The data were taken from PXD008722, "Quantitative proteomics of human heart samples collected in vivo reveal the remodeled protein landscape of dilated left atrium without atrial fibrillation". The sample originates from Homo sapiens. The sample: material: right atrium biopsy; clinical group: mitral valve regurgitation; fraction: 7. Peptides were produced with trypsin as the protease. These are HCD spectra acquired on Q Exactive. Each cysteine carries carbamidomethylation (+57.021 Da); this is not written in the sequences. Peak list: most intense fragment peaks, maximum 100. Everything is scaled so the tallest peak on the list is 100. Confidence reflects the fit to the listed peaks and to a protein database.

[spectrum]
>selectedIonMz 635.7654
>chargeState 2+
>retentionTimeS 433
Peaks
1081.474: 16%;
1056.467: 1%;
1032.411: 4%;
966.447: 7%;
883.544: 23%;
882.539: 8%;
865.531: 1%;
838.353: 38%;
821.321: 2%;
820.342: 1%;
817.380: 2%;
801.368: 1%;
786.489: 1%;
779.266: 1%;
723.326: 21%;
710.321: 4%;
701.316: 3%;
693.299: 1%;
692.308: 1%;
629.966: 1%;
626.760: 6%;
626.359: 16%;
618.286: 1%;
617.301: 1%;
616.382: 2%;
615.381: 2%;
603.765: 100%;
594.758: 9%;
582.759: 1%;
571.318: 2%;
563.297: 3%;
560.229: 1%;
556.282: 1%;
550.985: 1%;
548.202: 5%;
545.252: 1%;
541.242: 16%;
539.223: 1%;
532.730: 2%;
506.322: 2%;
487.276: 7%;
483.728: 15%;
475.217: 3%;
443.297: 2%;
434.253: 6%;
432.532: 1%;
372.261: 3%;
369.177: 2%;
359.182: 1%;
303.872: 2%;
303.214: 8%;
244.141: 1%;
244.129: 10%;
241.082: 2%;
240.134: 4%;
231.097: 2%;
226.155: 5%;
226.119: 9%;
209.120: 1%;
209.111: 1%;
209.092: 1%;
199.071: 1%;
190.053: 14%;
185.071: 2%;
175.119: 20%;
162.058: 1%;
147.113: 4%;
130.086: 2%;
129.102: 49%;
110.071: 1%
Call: [Acetyl]-M[Oxidation]DKDCEMKR
Match confidence: high, 99%
Runners-up: none
Modified residues: acetylation on the N-terminus and oxidation on M1
Chemical formula: C48H83N15O19S3
Calculated mass: 1269.5152 Da
Share of listed intensity explained: 59%
Backbone bonds with an ion: 8 of 8
Source protein: Methylated-DNA--protein-cysteine methyltransferase (MGMT, P16455)
Protein's organism: Homo sapiens
Stretches of unproven order: none
Peak labels:
a1: 162.058
y1: 175.119
b1: 190.053
b2-CH4SO: 241.082
y2: 303.214
b3-CH4SO: 369.177
y3: 434.253
y7-NH3++: 475.217
y7++: 483.728
y8-NH3++: 532.730
y8++: 541.242
b4: 548.202
y4: 563.297
parent-CH4SO++: 603.765
parent-H2O++: 626.760
y5: 723.326
y6-H2O: 820.342
y6-NH3: 821.321
y6: 838.353
y7: 966.447
b8-CH4SO: 1032.411
y8: 1081.474
Probably mixed in: EEKPAVTAAPKK (2+, m/z 634.86): y1 147.113, y3 372.261, y4 443.297, y6 615.381, y9 882.539